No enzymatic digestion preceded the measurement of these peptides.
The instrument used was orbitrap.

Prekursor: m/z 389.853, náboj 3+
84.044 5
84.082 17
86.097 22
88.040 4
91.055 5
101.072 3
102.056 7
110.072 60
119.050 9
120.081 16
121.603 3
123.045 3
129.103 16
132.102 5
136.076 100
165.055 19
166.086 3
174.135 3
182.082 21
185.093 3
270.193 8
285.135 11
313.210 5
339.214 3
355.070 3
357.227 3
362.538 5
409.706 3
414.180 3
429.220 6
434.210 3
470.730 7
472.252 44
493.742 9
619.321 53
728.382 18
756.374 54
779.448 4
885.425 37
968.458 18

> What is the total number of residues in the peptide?
Its length is 9 residues.

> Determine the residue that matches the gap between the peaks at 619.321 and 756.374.
The spacing comes out at 137.053. That corresponds to histidine (H), residue mass 137.059.

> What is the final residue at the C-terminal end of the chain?
Residue: tyrosine (Y).

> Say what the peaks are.
182.082: y1 +Y, 270.193: b2 +RI, 357.227: b3 +S, 472.252: b4 +D, 619.321: b5 +F, 756.374: b6 +H, 885.425: b7 +E, 493.742: b8^2+ +T, 339.214: b3-H2O, 434.210: b7-H2O^2+, 968.458: b8-H2O, 728.382: a6, 285.135: internal FH, 414.180: internal FHE, 84.044: Imm-E-H2O, 86.097: Imm-L/I, 88.040: Imm-D, 102.056: Imm-E, 110.072: Imm-H, 120.081: Imm-F, 136.076: Imm-Y

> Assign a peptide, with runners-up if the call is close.
1. RISDFHETY (confidence 99%)